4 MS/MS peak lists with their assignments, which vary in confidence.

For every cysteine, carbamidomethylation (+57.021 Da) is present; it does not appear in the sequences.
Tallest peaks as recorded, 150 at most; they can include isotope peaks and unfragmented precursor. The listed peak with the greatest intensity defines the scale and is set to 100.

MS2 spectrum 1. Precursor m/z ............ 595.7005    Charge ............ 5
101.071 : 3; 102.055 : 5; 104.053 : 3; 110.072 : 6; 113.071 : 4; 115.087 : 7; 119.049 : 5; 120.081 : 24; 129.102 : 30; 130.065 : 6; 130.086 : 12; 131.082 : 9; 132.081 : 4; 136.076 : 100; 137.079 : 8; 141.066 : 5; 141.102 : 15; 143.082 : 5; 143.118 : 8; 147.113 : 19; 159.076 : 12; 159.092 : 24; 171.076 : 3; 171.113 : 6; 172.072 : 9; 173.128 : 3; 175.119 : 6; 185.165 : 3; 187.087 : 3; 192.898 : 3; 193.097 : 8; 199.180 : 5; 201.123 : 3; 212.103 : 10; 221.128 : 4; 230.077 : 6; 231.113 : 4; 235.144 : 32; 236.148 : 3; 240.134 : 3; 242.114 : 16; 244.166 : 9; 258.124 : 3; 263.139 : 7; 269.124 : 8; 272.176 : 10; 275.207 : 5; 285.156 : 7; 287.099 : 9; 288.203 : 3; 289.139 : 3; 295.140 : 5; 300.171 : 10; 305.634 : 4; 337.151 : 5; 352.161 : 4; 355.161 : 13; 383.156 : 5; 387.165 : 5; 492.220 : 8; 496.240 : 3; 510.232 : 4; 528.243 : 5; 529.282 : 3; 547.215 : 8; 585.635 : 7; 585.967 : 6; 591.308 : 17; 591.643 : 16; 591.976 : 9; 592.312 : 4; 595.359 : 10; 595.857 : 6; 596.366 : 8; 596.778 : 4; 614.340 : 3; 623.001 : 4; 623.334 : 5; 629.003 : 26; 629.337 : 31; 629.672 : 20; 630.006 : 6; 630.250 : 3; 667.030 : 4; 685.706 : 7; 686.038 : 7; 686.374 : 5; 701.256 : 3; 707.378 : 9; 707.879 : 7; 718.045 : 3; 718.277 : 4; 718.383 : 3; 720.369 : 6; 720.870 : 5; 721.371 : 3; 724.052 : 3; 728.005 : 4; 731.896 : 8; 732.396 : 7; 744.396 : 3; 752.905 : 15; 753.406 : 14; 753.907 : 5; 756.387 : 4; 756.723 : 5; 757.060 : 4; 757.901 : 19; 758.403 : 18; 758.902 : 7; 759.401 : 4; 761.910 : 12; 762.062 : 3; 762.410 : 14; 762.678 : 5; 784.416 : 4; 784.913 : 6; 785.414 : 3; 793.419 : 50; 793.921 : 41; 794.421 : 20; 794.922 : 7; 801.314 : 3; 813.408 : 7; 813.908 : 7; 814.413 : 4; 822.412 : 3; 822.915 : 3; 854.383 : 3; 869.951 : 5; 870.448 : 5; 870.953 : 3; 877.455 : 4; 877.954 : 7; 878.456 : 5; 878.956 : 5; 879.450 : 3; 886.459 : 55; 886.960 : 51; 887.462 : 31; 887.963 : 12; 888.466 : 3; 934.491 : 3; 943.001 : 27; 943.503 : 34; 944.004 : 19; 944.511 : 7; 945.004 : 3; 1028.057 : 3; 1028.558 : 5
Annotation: immonium M (104.053), y1-H2O (129.102), y1-NH3 (130.086), a2 (131.082), immonium Y (136.076), immonium Y iso1 (137.079), b2-H2O (141.066), internal GI-CO (143.118), y1 (147.113), b2 (159.076), immonium W (159.092), internal GI (171.113), internal NG (172.072), internal PN (212.103), internal DN (230.077), b3-H2O (242.114), internal WA (258.124), internal PNG (269.124), internal IW-CO (272.176), y2 (275.207), internal NGI (285.156), internal DNG (287.099), internal IW (300.171), b6-H2O (510.232), b6 (528.243), y12³⁺ (529.282), internal PNGYD (547.215), y13³⁺ (591.308), y13³⁺ iso1 (591.643), y13³⁺ iso2 (591.976), y13³⁺ iso3 (592.312), y9²⁺ (614.340), y14³⁺ (629.003), y14³⁺ iso1 (629.337), y14³⁺ iso2 (629.672), y14³⁺ iso3 (630.006), y16³⁺ (685.706), y16³⁺ iso1 (686.038), y16³⁺ iso2 (686.374), y10²⁺ (707.378), y10²⁺ iso1 (707.879), y11²⁺ (757.901), y11²⁺ iso1 (758.403), y11²⁺ iso2 (758.902), y11²⁺ iso3 (759.401), y18³⁺ (762.062), y12-H2O²⁺ (784.416), y12-NH3²⁺ (784.913), y12-NH3²⁺ iso1 (785.414), y12²⁺ (793.419), y12²⁺ iso1 (793.921), y12²⁺ iso2 (794.421), y12²⁺ iso3 (794.922), y13-H2O²⁺ (877.455), y13-NH3²⁺ (877.954), y13-NH3²⁺ iso1 (878.456), y13-NH3²⁺ iso2 (878.956), y13-NH3²⁺ iso3 (879.450), y13²⁺ (886.459), y13²⁺ iso1 (886.960), y13²⁺ iso2 (887.462), y13²⁺ iso3 (887.963), y14-NH3²⁺ (934.491), y14²⁺ (943.001), y14²⁺ iso1 (943.503), y14²⁺ iso2 (944.004), y14²⁺ iso3 (944.511), y16²⁺ (1028.057), y16²⁺ iso1 (1028.558)
Best candidate: ASTPNGYDNGIIWATWKTRWYSMKK 99%
Calculated monoisotopic mass: 2973.4596 Da
Error: +2.2 ppm
Backbone bonds with an ion: 12 of 24
Organism: Homo sapiens

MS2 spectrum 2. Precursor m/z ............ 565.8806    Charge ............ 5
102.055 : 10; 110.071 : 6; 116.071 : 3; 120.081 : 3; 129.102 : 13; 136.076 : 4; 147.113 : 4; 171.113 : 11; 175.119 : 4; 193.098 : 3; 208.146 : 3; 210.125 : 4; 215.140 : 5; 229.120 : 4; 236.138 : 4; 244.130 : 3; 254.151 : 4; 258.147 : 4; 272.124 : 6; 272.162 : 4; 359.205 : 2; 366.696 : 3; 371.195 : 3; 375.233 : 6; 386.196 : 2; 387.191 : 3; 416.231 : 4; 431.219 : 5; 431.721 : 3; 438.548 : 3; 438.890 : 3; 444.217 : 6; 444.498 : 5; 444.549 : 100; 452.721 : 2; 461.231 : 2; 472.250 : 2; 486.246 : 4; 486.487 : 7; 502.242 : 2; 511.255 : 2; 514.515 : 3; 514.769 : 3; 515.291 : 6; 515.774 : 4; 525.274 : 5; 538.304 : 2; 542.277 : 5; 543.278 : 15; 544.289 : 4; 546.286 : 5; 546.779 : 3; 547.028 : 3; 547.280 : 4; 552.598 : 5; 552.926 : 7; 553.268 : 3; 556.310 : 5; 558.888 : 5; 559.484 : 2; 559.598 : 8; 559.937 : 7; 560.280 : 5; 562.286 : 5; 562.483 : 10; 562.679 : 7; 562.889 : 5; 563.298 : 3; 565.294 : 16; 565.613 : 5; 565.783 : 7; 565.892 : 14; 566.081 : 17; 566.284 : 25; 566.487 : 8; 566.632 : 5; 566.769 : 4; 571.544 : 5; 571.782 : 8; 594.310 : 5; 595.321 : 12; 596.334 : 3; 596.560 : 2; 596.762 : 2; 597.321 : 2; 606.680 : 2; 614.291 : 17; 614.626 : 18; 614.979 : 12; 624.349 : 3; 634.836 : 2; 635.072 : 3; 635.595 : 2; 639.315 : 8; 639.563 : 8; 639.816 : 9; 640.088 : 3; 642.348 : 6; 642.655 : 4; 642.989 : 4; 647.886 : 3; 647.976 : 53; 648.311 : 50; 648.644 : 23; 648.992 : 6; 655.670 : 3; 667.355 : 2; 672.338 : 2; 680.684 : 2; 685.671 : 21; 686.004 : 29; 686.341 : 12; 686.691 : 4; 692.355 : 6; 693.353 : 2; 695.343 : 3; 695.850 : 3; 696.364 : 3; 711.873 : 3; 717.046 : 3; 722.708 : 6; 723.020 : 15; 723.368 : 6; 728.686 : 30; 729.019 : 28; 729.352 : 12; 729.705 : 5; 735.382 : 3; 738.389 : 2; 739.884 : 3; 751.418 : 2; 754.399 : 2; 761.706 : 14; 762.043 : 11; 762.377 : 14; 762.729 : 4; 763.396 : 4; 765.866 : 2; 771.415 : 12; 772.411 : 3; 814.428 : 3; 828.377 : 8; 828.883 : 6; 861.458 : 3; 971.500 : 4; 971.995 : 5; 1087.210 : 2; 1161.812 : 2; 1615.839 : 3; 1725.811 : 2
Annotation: immonium E (102.055), immonium H (110.071), a1 (116.071), immonium Y (136.076), y1 (175.119), b2-H2O (254.151), internal DGV (272.124), b2 (272.162), y6²⁺ (366.696), internal DGVV (371.195), y3 (375.233), b7²⁺ (386.196), b3 (387.191), y7²⁺ (431.219), y7²⁺ iso1 (431.721), b4 (444.217), b5-H2O (525.274), y4 (538.304), b5 (543.278), y13³⁺ (552.598), precursor-H2O⁵⁺ (562.286), precursor-NH3⁵⁺ (562.483), precursor-NH3⁵⁺ iso1 (562.679), y5 (595.321), y15³⁺ (614.291), y15³⁺ iso1 (614.626), b6 (642.348), y16³⁺ (647.976), y16³⁺ iso1 (648.311), y16³⁺ iso2 (648.644), b17³⁺ (655.670), y17³⁺ (685.671), y17³⁺ iso1 (686.004), y17³⁺ iso2 (686.341), y11²⁺ (695.343), y11²⁺ iso1 (695.850), y18³⁺ (728.686), y18³⁺ iso1 (729.019), y18³⁺ iso2 (729.352), y19³⁺ (761.706), y19³⁺ iso1 (762.043), y19³⁺ iso2 (762.377), y13²⁺ (828.377), y13²⁺ iso1 (828.883), b15²⁺ (861.458)
Best candidate: (+42.01)-TKDGVVEITGKHEERQDEHGYISR 99%
Calculated monoisotopic mass: 2824.3740 Da
Error: -2.6 ppm
Backbone bonds with an ion: 17 of 23
Organism: Homo sapiens

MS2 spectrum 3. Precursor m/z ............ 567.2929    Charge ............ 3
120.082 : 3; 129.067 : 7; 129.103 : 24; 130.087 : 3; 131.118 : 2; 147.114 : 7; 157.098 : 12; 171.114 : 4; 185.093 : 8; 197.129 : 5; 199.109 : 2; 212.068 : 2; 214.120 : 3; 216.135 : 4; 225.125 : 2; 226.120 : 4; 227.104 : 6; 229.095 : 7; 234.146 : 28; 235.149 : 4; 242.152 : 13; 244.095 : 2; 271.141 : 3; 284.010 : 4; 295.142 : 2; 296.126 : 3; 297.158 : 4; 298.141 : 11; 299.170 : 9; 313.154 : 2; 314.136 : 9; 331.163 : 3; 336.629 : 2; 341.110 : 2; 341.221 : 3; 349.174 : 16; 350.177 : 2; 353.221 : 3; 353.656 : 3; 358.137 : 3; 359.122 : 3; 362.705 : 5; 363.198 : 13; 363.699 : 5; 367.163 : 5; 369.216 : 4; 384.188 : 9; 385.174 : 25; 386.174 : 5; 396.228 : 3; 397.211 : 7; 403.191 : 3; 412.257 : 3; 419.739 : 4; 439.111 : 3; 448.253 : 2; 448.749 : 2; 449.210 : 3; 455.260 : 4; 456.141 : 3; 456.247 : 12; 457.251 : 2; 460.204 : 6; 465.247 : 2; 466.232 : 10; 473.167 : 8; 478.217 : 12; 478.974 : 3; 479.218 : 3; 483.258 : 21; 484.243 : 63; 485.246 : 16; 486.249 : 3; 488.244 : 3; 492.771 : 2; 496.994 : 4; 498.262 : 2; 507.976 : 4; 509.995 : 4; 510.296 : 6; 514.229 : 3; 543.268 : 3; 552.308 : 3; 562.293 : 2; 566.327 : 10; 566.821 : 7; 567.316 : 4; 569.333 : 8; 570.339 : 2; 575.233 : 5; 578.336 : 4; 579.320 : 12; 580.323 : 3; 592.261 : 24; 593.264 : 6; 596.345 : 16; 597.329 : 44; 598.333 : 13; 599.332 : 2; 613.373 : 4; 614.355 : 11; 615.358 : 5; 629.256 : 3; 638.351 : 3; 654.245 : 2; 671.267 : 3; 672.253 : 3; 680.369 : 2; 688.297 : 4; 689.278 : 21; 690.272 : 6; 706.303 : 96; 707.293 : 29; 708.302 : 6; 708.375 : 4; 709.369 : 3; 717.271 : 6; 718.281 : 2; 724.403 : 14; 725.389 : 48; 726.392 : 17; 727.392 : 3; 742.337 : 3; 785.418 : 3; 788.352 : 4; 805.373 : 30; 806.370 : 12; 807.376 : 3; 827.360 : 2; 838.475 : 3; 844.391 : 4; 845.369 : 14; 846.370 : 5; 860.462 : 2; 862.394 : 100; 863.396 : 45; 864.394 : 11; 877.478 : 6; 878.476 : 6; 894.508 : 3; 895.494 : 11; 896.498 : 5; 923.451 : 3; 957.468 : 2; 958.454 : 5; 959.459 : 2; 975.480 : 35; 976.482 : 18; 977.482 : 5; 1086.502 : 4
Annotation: y1-H2O (129.103), y1-NH3 (130.087), y1 (147.114), a2 (157.098), internal AV (171.114), b2 (185.093), internal PQ(+0.98)-CO (199.109), internal VN (214.120), y2-H2O (216.135), internal PQ(+0.98) (227.104), internal NN (229.095), y2 (234.146), y2 iso1 (235.149), internal LQ (242.152), internal NE (244.095), internal GVN (271.141), b3-H2O (296.126), internal PQ(+0.98)A (298.141), b3 (314.136), y3-H2O (331.163), internal NED-H2O (341.110), internal VLQ (341.221), y3 (349.174), y3 iso1 (350.177), y6²⁺ (353.656), internal NNE (358.137), internal NED (359.122), b4-H2O (367.163), b4 (385.174), b4 iso1 (386.174), internal PQ(+0.98)AV (397.211), y7²⁺ (403.191), internal AVLQ (412.257), a5 (456.247), a5 iso1 (457.251), y4-H2O (460.204), b5-H2O (466.232), internal NNED (473.167), y4 (478.217), y4 iso1 (479.218), b5 (484.243), b5 iso1 (485.246), b5 iso2 (486.249), y9²⁺ (488.244), internal PQ(+0.98)AVL (510.296), y10-H2O²⁺ (543.268), a6 (569.333), a6 iso1 (570.339), y5-NH3 (575.233), b6-H2O (579.320), b6-H2O iso1 (580.323), y5 (592.261), y5 iso1 (593.264), b6 (597.329), b6 iso1 (598.333), b6 iso2 (599.332), internal PQ(+0.98)AVLQ (638.351), y6-H2O (688.297), y6-NH3 (689.278), y6 (706.303), b7 (725.389), b7 iso1 (726.392), b7 iso2 (727.392), y7-NH3 (788.352), y7 (805.373), y7 iso1 (806.370), y7 iso2 (807.376), b8 (838.475), y8-H2O (844.391), y8-NH3 (845.369), y8-NH3 iso1 (846.370), y8 (862.394), y8 iso1 (863.396), y8 iso2 (864.394), b9-H2O (877.478), b9-NH3 (878.476), b9 (895.494), b9 iso1 (896.498), y9-H2O (957.468), y9-NH3 (958.454), y9-NH3 iso1 (959.459), y9 (975.480), y9 iso1 (976.482), y9 iso2 (977.482)
Best candidate: SPQ(+0.98)AVLQLGVNNEDSK 99%
Calculated monoisotopic mass: 1698.8424 Da
Error: +8.5 ppm
Backbone bonds with an ion: 14 of 15
Organism: Homo sapiens

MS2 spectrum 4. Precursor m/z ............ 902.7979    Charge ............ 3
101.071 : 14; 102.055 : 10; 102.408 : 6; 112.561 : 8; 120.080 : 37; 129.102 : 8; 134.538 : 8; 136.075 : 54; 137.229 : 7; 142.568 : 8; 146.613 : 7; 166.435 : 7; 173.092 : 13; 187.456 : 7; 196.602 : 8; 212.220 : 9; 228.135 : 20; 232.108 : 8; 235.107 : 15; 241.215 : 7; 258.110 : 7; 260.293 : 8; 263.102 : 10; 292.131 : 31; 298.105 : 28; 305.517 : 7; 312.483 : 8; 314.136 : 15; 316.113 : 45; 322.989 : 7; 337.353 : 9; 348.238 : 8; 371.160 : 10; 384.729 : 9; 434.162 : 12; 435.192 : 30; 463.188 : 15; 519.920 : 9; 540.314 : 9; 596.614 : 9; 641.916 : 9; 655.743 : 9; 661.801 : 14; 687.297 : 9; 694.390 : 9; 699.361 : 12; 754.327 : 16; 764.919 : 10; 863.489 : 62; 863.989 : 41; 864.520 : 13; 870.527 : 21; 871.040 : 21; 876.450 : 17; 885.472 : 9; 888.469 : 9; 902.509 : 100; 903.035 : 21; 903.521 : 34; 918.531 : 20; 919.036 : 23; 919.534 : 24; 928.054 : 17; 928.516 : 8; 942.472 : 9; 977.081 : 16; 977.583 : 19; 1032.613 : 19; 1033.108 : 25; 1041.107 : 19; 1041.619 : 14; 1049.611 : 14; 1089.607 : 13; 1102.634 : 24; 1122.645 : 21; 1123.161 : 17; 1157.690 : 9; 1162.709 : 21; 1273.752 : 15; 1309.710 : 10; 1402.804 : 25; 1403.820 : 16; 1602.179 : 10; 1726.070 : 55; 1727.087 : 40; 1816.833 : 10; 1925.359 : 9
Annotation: immonium Q (101.071), a1 (102.055), immonium F (120.080), y1-H2O (129.102), immonium Y (136.075), a2 (173.092), b3-H2O (298.105), b3 (316.113), b4 (463.188), y15²⁺ (863.489), y15²⁺ iso1 (863.989)
Best candidate: EADFYQVQPLIEALQEKEVELSK 60%

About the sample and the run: In terms of species, the sample is from Homo sapiens. Protein digestion was performed with trypsin. For these spectra the fragmentation method was HCD.